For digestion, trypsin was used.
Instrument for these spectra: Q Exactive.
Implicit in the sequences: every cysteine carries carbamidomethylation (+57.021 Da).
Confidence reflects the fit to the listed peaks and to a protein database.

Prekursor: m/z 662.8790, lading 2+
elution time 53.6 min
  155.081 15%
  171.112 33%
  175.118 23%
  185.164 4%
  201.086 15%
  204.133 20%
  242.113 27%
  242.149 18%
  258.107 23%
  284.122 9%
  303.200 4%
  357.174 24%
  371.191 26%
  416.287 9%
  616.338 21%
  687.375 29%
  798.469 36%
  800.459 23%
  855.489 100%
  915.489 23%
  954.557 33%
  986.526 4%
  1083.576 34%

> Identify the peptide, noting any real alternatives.
IGAEVGPGDILVGK (0.99)

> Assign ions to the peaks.
y9: 855.489
y8: 798.469
b2: 171.112
y10: 954.557
b4: 371.191
GAEV internal: 357.174
GAE internal: 258.107
y2: 204.133
b3: 242.149
GP internal: 155.081
AE internal: 201.086
y4: 416.287
y3: 303.200